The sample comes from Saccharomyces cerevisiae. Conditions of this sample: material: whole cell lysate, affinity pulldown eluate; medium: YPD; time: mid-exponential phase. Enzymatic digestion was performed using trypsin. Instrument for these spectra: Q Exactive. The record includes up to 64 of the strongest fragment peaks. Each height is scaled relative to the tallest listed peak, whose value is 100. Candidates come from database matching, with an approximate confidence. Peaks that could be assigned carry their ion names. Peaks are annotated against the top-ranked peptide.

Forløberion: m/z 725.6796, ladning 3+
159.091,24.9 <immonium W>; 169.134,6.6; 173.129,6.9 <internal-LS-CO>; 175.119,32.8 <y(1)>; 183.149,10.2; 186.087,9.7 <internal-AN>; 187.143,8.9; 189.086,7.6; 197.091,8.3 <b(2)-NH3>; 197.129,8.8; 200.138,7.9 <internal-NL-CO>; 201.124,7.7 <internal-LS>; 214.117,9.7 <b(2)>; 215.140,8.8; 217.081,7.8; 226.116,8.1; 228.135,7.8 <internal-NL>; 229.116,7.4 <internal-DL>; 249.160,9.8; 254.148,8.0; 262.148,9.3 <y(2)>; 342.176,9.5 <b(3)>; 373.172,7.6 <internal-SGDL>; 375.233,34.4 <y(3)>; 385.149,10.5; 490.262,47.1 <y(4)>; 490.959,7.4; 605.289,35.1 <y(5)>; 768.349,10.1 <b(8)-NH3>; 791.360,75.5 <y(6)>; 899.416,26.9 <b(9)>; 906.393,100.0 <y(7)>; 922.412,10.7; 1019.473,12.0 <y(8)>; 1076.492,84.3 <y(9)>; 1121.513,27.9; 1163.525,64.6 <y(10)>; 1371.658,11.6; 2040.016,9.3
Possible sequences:
* VNQSGDLANLSGLDWDDLSR 99%
Mods: none; Elemental formula: C91H143N27O35; Matched intensity: 80%; Bond coverage: 13 of 19; Protein match: Prolyl 3,4-dihydroxylase TPA1 (TPA1, P40032); Protein positions: 90-109; Species: Saccharomyces cerevisiae; Measured neutral mass: 2174.017 Da; Residues whose order the peaks leave open: V1-N2, S4-N9